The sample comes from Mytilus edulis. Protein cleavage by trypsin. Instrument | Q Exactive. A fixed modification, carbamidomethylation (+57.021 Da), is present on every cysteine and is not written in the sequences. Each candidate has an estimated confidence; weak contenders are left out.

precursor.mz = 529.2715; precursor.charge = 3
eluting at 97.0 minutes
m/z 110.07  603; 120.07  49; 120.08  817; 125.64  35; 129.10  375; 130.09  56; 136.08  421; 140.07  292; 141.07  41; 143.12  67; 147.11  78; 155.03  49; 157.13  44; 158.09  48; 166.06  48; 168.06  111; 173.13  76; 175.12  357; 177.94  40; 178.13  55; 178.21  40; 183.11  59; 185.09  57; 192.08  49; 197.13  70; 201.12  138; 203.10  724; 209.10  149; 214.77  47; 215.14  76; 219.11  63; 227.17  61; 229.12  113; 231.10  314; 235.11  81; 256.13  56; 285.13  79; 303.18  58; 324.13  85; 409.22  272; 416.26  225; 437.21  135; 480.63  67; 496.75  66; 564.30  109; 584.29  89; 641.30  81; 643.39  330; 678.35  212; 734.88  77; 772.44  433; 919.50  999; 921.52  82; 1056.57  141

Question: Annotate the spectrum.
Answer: 110.07 immonium H | 120.08 immonium F | 158.09 y1-NH3 | 175.12 y1 | 201.12 int(LD-CO) | 203.10 a2 | 209.10 int(AH) | 227.17 int(LL) | 229.12 int(LD) | 231.10 b2 | 285.13 int(HF) | 303.18 y2 | 324.13 int(DAH) | 416.26 y3 | 437.21 int(LDAH) | 564.30 y9 2+ | 643.39 y5 | 678.35 y11 2+ | 772.44 y6 | 919.50 y7 | 1056.57 y8

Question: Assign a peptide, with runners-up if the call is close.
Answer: TELDAHFENLLQR
Confidence in the match: 99%